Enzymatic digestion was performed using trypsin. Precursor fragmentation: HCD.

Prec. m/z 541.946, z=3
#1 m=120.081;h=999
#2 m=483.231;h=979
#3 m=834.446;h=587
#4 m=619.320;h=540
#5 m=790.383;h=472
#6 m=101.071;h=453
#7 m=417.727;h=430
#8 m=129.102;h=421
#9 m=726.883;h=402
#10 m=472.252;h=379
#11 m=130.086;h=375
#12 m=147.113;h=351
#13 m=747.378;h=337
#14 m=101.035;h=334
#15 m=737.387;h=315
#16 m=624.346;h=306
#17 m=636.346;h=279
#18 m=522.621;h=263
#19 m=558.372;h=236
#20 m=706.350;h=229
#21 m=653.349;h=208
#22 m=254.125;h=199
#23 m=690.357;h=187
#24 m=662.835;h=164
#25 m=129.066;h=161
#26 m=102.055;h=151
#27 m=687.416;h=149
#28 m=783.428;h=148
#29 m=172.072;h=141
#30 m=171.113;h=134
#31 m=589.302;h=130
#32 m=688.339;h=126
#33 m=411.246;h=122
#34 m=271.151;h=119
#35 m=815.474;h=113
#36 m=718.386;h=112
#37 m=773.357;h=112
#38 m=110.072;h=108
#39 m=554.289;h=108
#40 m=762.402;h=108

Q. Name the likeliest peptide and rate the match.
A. (carb)-GAFSRLDPTGRFEK
Conf.: 85%
Alternative assignments: none

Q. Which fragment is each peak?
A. 147.113 = y_1+, 636.346 = y_5+, 737.387 = y_6+, 834.446 = y_7+, 417.727 = y_7++, 653.349 = y_11++, 726.883 = y_12++, 762.402 = y_13++, 101.035 = b_1+, 172.072 = b_2+, 790.383 = b_7+, 129.102 = y_1-H2O+, 130.086 = y_1-NH3+, 619.320 = y_5-NH3+, 773.357 = b_7-NH3+, 472.252 = int. SRLD, 688.339 = int. PTGRFE, 102.055 = Imm-E, 120.081 = Imm-F

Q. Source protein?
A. 2,4-dienoyl-CoA reductase [(3E)-enoyl-CoA-producing], mitochondrial (Decr1, Q9CQ62), residues 247 to 260.

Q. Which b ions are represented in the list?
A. b1, b2 and b7.